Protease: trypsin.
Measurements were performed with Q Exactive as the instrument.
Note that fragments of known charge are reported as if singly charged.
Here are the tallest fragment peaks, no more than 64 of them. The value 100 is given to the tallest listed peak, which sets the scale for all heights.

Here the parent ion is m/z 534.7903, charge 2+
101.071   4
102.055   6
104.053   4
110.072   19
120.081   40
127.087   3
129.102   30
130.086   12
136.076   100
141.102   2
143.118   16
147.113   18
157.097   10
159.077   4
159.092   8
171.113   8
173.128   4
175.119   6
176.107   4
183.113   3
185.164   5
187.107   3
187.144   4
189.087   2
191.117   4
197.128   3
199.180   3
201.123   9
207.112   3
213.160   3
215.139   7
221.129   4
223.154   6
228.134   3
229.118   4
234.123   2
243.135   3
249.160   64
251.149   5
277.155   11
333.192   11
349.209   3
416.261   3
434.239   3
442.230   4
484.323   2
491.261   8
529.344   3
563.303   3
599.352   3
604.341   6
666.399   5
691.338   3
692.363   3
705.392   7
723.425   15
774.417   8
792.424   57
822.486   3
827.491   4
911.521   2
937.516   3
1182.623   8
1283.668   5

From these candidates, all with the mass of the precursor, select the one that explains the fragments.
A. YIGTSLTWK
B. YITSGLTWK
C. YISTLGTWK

Answer: C, YISTLGTWK. Matched fragment ions of the b and y series: 5 for A, 6 for B and 8 for C.

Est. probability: 0.99
Annotated peaks: 147.113 is y(1), 333.192 is y(2), 434.239 is y(3), 491.261 is y(4), 604.341 is y(5), 705.392 is y(6), 792.424 is y(7), 277.155 is b(2), 129.102 is y(1)-H2O, 130.086 is y(1)-NH3, 774.417 is y(7)-H2O, 249.160 is a(2), 143.118 is int(LG-CO), 159.077 is int(GT), 171.113 is int(LG), 173.128 is int(IS-CO), 183.113 is int(IS-H2O), 187.144 is int(TL-CO), 189.087 is int(ST), 197.128 is int(TL-H2O), 201.123 is int(IS), 215.139 is int(TL), 136.076 is Imm-Y, 159.092 is Imm-W